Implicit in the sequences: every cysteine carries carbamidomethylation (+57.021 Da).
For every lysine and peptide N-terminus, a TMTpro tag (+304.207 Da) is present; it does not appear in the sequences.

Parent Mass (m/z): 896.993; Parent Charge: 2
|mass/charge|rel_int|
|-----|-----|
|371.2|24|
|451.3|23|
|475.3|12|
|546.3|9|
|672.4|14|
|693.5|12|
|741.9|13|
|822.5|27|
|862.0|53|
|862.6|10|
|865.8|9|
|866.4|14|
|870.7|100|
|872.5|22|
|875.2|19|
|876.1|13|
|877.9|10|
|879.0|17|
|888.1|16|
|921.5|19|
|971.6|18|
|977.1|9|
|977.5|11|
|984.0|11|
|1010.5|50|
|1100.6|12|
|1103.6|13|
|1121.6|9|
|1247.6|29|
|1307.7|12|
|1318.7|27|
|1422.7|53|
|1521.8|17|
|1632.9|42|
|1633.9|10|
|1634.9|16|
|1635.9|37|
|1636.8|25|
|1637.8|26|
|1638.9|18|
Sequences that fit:
#1 GLAFEVTVGEDVPR [0.99]
Modified residues: only the fixed ones | Molecular formula: C74[13C]7H130N18[15N]2O25 | Monoisotopic mass: 1791.9692 Da | Share of listed intensity explained: 39% | From protein: Circadian input-output histidine kinase CikA (KY5_2675, A0A291Q895) | Position in protein: 1072-1085 | Measured neutral mass: 1791.971 Da
Ions assigned: 371.2 = y3 +VPR, 672.4 = y6 +GED, 872.5 = y8 +TV, 971.6 = y9 +V, 1100.6 = y10 +E, 1247.6 = y11 +F, 1318.7 = y12 +A, 475.3 = b2 +GL, 546.3 = b3 +A, 693.5 = b4 +F, 822.5 = b5 +E, 921.5 = b6 +V, 1121.6 = b8 +TV, 1307.7 = b10 +GE, 1422.7 = b11 +D, 1521.8 = b12 +V, 1103.6 = b8-H2O, 888.1 = parent-H2O++

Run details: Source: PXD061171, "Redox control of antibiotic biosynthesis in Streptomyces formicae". The sample was sourced from Streptomyces formicae. Digested with trypsin. Recorded with CID fragmentation (instrument: Orbitrap Eclipse). MS2 resolution: low (0.5 m/z tolerance).